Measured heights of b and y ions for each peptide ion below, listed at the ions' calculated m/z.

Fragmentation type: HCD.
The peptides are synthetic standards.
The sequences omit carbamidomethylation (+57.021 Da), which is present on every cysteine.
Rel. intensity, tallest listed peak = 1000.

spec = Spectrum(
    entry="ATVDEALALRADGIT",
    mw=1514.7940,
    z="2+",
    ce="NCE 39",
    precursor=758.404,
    productMz=[120.0655, 173.0921, 233.1496, 272.1605, 387.1874, 516.2300, 587.2672, 632.3362, 745.4203, 816.4574, 929.5414, 1000.5786, 1040.5735, 1111.6106, 1129.6212, 1226.6376, 1244.6481, 1283.6591, 1343.7166],
    i=[146, 1000, 27, 334, 111, 84, 49, 227, 289, 643, 547, 449, 60, 167, 234, 188, 404, 183, 87],
    ion=["y1", "b2", "y2", "b3", "b4", "b5", "b6", "y6", "y7", "y8", "y9", "y10", "b10", "b11", "y11", "b12", "y12", "b13", "y13"]
)

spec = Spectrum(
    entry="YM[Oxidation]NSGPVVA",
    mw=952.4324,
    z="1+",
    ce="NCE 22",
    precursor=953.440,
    productMz=[189.1234, 311.1060, 385.2445, 425.1489, 442.2660, 512.1810, 529.2980, 569.2025, 643.3409, 666.2552, 765.3236, 790.3763, 864.3920],
    i=[5, 54, 246, 64, 142, 204, 115, 192, 266, 34, 550, 18, 1000],
    ion=["y2", "b2", "y4", "b3", "y5", "b4", "y6", "b5", "y7", "b6", "b7", "y8", "b8"]
)

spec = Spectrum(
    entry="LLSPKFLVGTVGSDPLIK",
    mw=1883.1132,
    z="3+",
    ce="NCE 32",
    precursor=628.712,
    productMz=[147.1128, 227.1754, 260.1969, 314.2074, 414.7449, 470.3337, 585.3607, 672.3926, 673.3900, 686.4236, 729.4141, 737.4374, 799.5076, 828.4825, 829.4798, 898.5760, 929.5302, 955.5975, 986.5517, 1056.6451, 1085.6201],
    i=[160, 393, 158, 81, 53, 616, 136, 265, 98, 52, 1000, 48, 182, 242, 177, 84, 54, 69, 205, 112, 52],
    ion=["y1", "b2", "y2", "b3", "y8^2", "y4", "y5", "y6", "y13^2", "b6", "y7", "y14^2", "b7", "y8", "y16^2", "b8", "y9", "b9", "y10", "b10", "y11"]
)

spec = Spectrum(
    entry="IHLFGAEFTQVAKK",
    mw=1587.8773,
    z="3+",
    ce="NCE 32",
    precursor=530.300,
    productMz=[147.1128, 251.1503, 275.2078, 287.1896, 320.1843, 337.7134, 346.2449, 364.2343, 384.7056, 411.2476, 445.3133, 458.2398, 475.7689, 508.7636, 511.2875, 511.3027, 539.7982, 568.3242, 573.3719, 613.3324, 639.3613, 669.8745, 674.4196, 738.4039, 768.4039, 821.4880, 915.4723, 950.5306, 1021.5677, 1078.5891, 1144.5786, 1225.6576],
    i=[168, 1000, 158, 15, 9, 141, 281, 364, 30, 162, 341, 34, 37, 38, 109, 109, 187, 150, 342, 370, 447, 400, 604, 103, 575, 364, 160, 135, 45, 248, 12, 51],
    ion=["y1", "b2", "y2", "y5^2", "b6^2", "y6^2", "y3", "b3", "b7^2", "y7^2", "y4", "b8^2", "y8^2", "b9^2", "y9^2", "b4", "y10^2", "b5", "y5", "y11^2", "b6", "y12^2", "y6", "y13^2", "b7", "y7", "b8", "y8", "y9", "y10", "b10", "y11"]
)

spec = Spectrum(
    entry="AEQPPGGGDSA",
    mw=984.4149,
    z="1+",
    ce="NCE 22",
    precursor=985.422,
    productMz=[329.1456, 426.1983, 560.2311, 580.2725, 637.2940, 657.2839, 694.3155, 785.3424, 809.3424, 896.3745],
    i=[11, 21, 35, 13, 36, 1000, 19, 104, 26, 47],
    ion=["b3", "b4", "y7", "b6", "b7", "y8", "b8", "y9", "b9", "b10"]
)

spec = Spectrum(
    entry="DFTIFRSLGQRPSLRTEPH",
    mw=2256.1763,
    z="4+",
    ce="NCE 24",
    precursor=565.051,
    productMz=[156.0768, 253.1295, 263.1026, 540.2949, 545.3009, 594.3237, 632.0184, 639.3391, 665.7009, 669.0253, 701.3762, 739.3972],
    i=[224, 309, 90, 37, 62, 71, 154, 58, 1000, 813, 138, 74],
    ion=["y1", "y2", "b2", "b14^3", "y14^3", "y15^3", "y16^3", "y11^2", "y17^3", "b17^3", "b18^3", "y13^2"]
)

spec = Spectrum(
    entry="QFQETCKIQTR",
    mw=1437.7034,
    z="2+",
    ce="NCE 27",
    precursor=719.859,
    productMz=[175.1190, 276.1343, 276.1666, 404.2252, 517.3093, 582.2955, 645.4042, 655.8297, 805.4349, 906.4825, 1035.5251, 1163.5837],
    i=[178, 402, 202, 765, 256, 803, 174, 708, 489, 692, 1000, 850],
    ion=["y1", "b2", "y2", "y3", "y4", "y9^2", "y5", "y10^2", "y6", "y7", "y8", "y9"]
)

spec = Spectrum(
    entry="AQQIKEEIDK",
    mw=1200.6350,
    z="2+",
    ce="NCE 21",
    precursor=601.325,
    productMz=[147.1128, 200.1030, 262.1397, 328.1616, 375.2238, 441.2456, 501.7769, 504.2664, 528.2720, 565.8062, 633.3090, 698.3832, 761.4039, 827.4258, 874.4880, 940.5098, 1002.5466, 1055.5367],
    i=[588, 1000, 503, 625, 296, 294, 769, 230, 70, 388, 406, 142, 565, 264, 558, 358, 856, 607],
    ion=["y1", "b2", "y2", "b3", "y3", "b4", "y8^2", "y4", "b9^2", "y9^2", "y5", "b6", "y6", "b7", "y7", "b8", "y8", "b9"]
)

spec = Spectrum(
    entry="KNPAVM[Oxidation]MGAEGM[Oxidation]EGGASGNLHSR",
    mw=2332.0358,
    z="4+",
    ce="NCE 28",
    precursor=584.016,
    productMz=[175.1190, 243.1452, 262.1510, 394.6933, 399.2099, 411.2350, 421.2174, 423.2040, 430.1948, 449.7281, 458.7226, 478.2389, 510.3035, 512.2939, 523.2439, 542.7601, 551.7546, 608.5872, 616.2778, 644.7886, 683.3583, 709.3099, 744.8284, 770.3904, 773.3392, 845.4008, 955.4704],
    i=[336, 101, 283, 377, 316, 124, 157, 342, 107, 213, 178, 611, 771, 148, 131, 559, 455, 203, 378, 898, 287, 1000, 164, 593, 618, 287, 319],
    ion=["y1", "b2", "y2", "b7^2", "y3", "b4", "y8^2", "b8^2", "y13^3", "y9^2", "b9^2", "y10^2", "b5", "y4", "b10^2", "y11^2", "b11^2", "y18^3", "y12^2", "y13^2", "y6", "y14^2", "y15^2", "y7", "y16^2", "b8", "y10"]
)

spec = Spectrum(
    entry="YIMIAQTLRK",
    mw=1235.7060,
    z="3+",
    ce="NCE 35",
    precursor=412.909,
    productMz=[147.1128, 277.1547, 303.2139, 323.2057, 358.7243, 408.1952, 415.2664, 416.2980, 480.7866, 517.3456, 521.2792, 645.4042, 716.4413, 829.5254, 960.5659],
    i=[117, 120, 48, 42, 184, 29, 130, 68, 156, 257, 19, 295, 1000, 233, 38],
    ion=["y1", "b2", "y2", "y5^2", "y6^2", "b3", "y7^2", "y3", "y8^2", "y4", "b4", "y5", "y6", "y7", "y8"]
)

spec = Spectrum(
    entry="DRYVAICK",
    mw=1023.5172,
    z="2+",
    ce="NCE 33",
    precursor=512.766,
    productMz=[147.1128, 272.1353, 303.1557, 307.1435, 420.2275, 439.7131, 455.2524, 491.2646, 534.2671, 590.3331, 605.3042, 718.3882, 753.3964, 878.4189],
    i=[540, 42, 39, 810, 110, 65, 580, 226, 170, 55, 670, 1000, 86, 309],
    ion=["y1", "b2", "b5^2", "y2", "y3", "b7^2", "y7^2", "y4", "b4", "y5", "b5", "b6", "y6", "b7"]
)